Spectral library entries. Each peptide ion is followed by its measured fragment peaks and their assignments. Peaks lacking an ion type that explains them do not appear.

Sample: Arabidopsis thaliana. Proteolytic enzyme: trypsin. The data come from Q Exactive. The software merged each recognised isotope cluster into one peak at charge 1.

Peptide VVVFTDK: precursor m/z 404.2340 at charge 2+
<peaks>
120.0804 | 142 imm F
129.1018 | 93 y(1)-H2O
130.0859 | 18 y(1)-NH3
147.1121 | 120 y(1)
171.1485 | 491 a(2)
199.1432 | 281 b(2)
219.1481 | 72 internal-VF-CO
247.1429 | 91 internal-VF
262.1383 | 160 y(2)
363.1860 | 284 y(3)
364.1473 | 36 internal-FTD
463.2171 | 39 internal-VFTD
492.2434 | 46 y(4)-H2O
510.2538 | 371 y(4)
591.3087 | 28 y(5)-H2O
609.3217 | 1000 y(5)
708.3892 | 255 y(6)
</peaks>
Confidence in the match: confident

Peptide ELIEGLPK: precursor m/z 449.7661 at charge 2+
<peaks>
129.1019 | 48 y(1)-H2O
147.1121 | 71 y(1)
215.1383 | 608 a(2)
225.1224 | 40 b(2)-H2O
226.1542 | 184 y(2)-H2O
243.1327 | 177 b(2)
244.1647 | 1000 y(2)
300.1537 | 162 internal-IEG
328.7012 | 119 y(6)++
338.2063 | 86 b(3)-H2O
357.2464 | 48 y(3)
385.2432 | 30 y(7)++
414.2705 | 418 y(4)
525.3022 | 294 y(5)-H2O
543.3112 | 700 y(5)
656.3942 | 461 y(6)
</peaks>
Confidence in the match: confident